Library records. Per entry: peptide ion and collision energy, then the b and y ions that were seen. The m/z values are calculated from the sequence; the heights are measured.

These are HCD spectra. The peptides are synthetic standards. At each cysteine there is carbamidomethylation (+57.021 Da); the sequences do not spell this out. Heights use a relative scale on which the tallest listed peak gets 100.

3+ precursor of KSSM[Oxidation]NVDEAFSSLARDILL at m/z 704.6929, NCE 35
  132.102   66 "y1"
  216.134   4 "b2"
  245.186   44 "y2"
  454.195   7 "b8²⁺"
  489.713   9 "b9²⁺"
  563.248   3 "b10²⁺"
  564.245   5 "b5"
  629.398   11 "y5"
  663.313   13 "b6"
  700.435   40 "y6"
  778.340   19 "b7"
  813.519   16 "y7"
  877.904   100 "b16²⁺"
  900.551   30 "y8"
  907.383   26 "b8"
  934.446   43 "b17²⁺"
  978.420   43 "b9"
  987.583   36 "y9"
  990.988   16 "b18²⁺"
  1134.652   11 "y10"

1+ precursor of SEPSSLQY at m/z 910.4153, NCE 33
  182.081   7 "y1"
  217.082   21 "b2"
  310.140   47 "y2"
  314.135   9 "b3"
  401.167   6 "b4"
  423.224   9 "y3"
  488.199   14 "b5"
  510.256   3 "y4"
  597.288   3 "y5"
  601.283   20 "b6"
  694.341   100 "y6"
  729.341   10 "b7"

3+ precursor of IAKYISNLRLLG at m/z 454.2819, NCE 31
  185.128   53 "b2"
  189.123   60 "y2"
  313.223   23 "b3"
  458.309   74 "y4"
  476.287   67 "b4"
  530.319   89 "b9²⁺"
  571.393   90 "y5"
  586.861   34 "b10²⁺"
  588.859   62 "y10²⁺"
  589.371   76 "b5"
  685.436   100 "y6"
  772.468   82 "y7"
  885.552   45 "y8"
  1048.615   36 "y9"

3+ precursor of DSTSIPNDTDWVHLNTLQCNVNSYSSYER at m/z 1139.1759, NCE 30
  175.119   10 "y1"
  203.066   27 "b2"
  304.114   6 "b3"
  304.162   2 "y2"
  391.146   18 "b4"
  467.225   4 "y3"
  504.230   5 "b5"
  554.257   8 "y4"
  641.289   15 "y5"
  804.352   10 "y6"
  891.384   19 "y7"
  1005.427   35 "y8"
  1042.976   17 "y17²⁺"
  1092.511   5 "y18²⁺"
  1104.496   8 "y9"
  1185.550   12 "y19²⁺"
  1218.539   10 "y10"
  1243.064   2 "y20²⁺"
  1293.588   13 "y21²⁺"
  1351.101   1 "y22²⁺"
  1378.569   17 "y11"
  1408.122   4 "y23²⁺"
  1456.649   100 "y24²⁺"
  1506.628   11 "y12"
  1513.191   2 "y25²⁺"
  1619.712   4 "y13"
  1720.760   4 "y14"
  1834.802   6 "y15"
  1947.886   4 "y16"

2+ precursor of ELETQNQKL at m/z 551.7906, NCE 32
  132.102   18 "y1"
  243.134   50 "b2"
  260.197   56 "y2"
  366.206   6 "y6²⁺"
  372.177   8 "b3"
  388.255   15 "y3"
  502.298   62 "y4"
  630.357   34 "y5"
  731.405   100 "y6"
  860.447   95 "y7"
  973.531   4 "y8"

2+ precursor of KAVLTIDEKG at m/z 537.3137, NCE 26
  200.139   26 "b2"
  204.134   39 "y2"
  299.208   35 "b3"
  333.177   98 "y3"
  412.292   43 "b4"
  448.204   22 "y4"
  499.798   11 "b9²⁺"
  513.340   20 "b5"
  561.288   20 "y5"
  626.424   22 "b6"
  662.336   50 "y6"
  741.451   100 "b7"
  775.420   50 "y7"
  870.493   57 "b8"
  874.488   61 "y8"
  945.525   65 "y9"

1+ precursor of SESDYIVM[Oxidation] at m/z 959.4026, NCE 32
  166.053   78 "y1"
  217.082   27 "b2"
  265.122   100 "y2"
  304.114   22 "b3"
  378.206   26 "y3"
  419.141   65 "b4"
  582.204   40 "b5"
  695.288   27 "b6"